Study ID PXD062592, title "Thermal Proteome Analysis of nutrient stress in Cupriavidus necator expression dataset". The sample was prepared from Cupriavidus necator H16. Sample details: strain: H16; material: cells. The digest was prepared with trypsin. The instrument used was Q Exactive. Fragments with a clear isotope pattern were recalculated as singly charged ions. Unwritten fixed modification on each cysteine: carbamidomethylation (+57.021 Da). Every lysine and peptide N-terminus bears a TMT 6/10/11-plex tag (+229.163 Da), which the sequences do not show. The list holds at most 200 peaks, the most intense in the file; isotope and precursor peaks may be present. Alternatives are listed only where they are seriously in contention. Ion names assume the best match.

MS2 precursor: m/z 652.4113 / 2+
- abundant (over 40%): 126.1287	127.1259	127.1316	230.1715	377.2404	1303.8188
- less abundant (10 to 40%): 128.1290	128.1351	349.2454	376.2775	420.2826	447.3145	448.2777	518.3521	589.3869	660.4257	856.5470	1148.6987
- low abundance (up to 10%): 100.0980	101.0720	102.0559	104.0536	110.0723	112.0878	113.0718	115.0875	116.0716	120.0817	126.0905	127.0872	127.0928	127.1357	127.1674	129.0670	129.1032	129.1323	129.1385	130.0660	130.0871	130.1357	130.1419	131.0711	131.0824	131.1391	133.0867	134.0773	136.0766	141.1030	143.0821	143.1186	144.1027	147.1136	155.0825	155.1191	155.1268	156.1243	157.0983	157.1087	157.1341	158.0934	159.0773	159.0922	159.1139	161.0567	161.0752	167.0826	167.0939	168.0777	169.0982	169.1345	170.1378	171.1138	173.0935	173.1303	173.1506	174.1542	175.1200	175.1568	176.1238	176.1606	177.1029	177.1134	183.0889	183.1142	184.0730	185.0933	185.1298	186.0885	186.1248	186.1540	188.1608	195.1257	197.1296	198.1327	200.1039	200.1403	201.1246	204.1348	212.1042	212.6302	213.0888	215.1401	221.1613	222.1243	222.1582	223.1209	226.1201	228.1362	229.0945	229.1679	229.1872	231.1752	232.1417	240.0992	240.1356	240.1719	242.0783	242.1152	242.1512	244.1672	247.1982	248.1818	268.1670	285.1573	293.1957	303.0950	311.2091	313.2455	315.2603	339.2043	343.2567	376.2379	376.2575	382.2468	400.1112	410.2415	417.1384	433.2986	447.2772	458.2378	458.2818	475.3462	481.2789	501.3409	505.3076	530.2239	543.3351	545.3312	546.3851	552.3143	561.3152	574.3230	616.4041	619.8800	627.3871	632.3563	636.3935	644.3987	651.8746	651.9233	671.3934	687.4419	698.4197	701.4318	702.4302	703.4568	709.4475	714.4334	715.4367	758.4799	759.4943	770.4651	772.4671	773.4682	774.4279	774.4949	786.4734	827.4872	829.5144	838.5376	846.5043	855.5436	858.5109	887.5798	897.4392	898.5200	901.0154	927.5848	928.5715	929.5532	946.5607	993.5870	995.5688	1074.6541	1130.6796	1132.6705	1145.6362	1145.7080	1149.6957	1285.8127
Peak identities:
126.1287: tag reporter
127.1259: tag reporter
1303.8188: precursor
127.1316: tag reporter
230.1715: cleaved tag
377.2404: b1
448.2777: b2
856.5470: y7
128.1290: tag reporter
376.2775: y1
349.2454: a1
660.4257: y5
420.2826: a2
447.3145: y2
589.3869: y4
518.3521: y3
128.1351: tag reporter
927.5848: y8
129.1323: tag reporter
715.4367: b5
644.3987: b4
786.4734: b6
268.1670: int. APV
339.2043: int. APVA
169.1345: int. PV-CO
130.1419: tag reporter
616.4041: a4
410.2415: int. PVAAA
759.4943: y6
197.1296: int. PV
131.1391: tag reporter
231.1752: cleaved tag isotope
545.3312: b3
129.1385: tag reporter
481.2789: int. PVAAAA
127.1357: tag reporter
130.1357: tag reporter
169.0982: int. AP
120.0817: imm(F)
143.1186: int. VA-CO
687.4419: a5
141.1030: int. AP-CO
758.4799: a6
115.0875: int. AA-CO
285.1573: int. AAAA
242.1512: int. VAA
143.0821: int. AA
171.1138: int. VA
198.1327: int. PV isotope
170.1378: int. PV-CO isotope
Putative peptide: FAPVAAAAK - secure, 99%
Formula: C56[13C]8H104N12[15N]2O14 | Calculated mass: 1302.8066 Da | Mass error: +1.1 ppm | Organism: Cupriavidus necator